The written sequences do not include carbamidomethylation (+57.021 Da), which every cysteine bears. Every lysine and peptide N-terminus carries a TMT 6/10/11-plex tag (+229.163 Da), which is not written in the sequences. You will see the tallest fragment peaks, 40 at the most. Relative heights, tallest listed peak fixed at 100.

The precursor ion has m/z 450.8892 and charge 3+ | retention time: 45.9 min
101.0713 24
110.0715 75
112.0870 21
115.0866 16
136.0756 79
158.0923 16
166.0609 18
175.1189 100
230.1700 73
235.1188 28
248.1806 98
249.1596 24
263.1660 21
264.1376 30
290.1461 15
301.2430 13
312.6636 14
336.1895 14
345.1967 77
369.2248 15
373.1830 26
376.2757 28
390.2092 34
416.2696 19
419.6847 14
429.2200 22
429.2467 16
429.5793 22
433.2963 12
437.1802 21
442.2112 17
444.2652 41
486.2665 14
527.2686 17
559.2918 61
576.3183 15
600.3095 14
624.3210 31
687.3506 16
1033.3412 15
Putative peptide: DVDQNLM[+15.9949]DR (99%)
Calculated monoisotopic mass: 1349.6448 Da | Bonds covered: 7 of 8 | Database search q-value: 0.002 | Protein match: Laminin subunit gamma-1 (Lamc1, P02468) | Stretches of unproven order: N5-L6
Matched peaks: 101.0713 Q immonium; 112.0870 R-NH3 immonium; 158.0923 y1-NH3; 175.1189 y1; 230.1700 cleaved tag; 290.1461 y2; 345.1967 b1; 373.1830 y3-CH4SO; 416.2696 a2; 437.1802 y3; 444.2652 b2; 486.2665 y4-CH4SO; 559.2918 b3; 600.3095 y5-CH4SO; 687.3506 b4

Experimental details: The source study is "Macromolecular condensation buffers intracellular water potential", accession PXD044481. The sample originates from Mus musculus. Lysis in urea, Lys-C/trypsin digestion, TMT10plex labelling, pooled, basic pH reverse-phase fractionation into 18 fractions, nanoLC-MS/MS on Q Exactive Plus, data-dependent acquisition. Recorded for this sample: material: primary lung fibroblasts; tmt channels: control, hypoosmotic, hyperosmotic, low temperature, high temperature (duplicates) mixed in one run. Proteins were proteolysed with trypsin. Fragmentation used: HCD.